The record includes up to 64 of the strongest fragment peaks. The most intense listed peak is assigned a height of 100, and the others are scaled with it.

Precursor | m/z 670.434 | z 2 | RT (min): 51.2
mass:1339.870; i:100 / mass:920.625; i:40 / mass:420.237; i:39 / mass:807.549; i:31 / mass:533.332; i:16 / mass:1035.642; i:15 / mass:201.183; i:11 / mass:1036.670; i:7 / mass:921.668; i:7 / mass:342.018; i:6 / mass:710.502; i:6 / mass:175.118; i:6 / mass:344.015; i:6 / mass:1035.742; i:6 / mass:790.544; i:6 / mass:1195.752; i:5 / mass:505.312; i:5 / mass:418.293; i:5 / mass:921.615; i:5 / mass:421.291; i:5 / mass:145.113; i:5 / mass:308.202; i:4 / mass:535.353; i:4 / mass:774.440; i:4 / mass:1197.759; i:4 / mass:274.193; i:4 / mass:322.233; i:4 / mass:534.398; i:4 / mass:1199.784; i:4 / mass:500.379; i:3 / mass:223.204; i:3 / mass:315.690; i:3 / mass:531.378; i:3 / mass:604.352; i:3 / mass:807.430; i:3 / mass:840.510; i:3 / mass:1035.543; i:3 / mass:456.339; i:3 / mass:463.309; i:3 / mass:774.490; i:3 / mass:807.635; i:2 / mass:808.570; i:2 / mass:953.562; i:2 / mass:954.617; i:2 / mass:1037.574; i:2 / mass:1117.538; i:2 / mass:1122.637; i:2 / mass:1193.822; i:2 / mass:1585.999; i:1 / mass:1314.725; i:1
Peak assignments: 175.12 = y(1) | 274.19 = y(2) | 710.50 = y(6) | 807.55 = y(7) | 920.63 = y(8) | 420.24 = b(1) | 533.33 = b(2) | 840.51 = b(5) | 1339.87 = precursor
Sequence: [+304.2054]-DLPPILLVR, probability 99%
Mods: an iTRAQ 8-plex tag on the N-terminus; Chemical formula: C56[13C]7H110N15[15N]O15; Calculated mass: 1338.8542 Da; Matched intensity: 59%; Backbone bonds with an ion: 6 of 8; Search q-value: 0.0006; From protein: Solute carrier family 12 member 2 (SLC12A2, P55011); Stretches of unproven order: P4-I5

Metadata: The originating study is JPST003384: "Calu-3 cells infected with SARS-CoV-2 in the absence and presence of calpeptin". The sample was sourced from Homo sapiens. Experimental condition: strain: Calu-3; material: cells. Peptides were generated by digestion with trypsin. The instrument was TripleTOF 5600.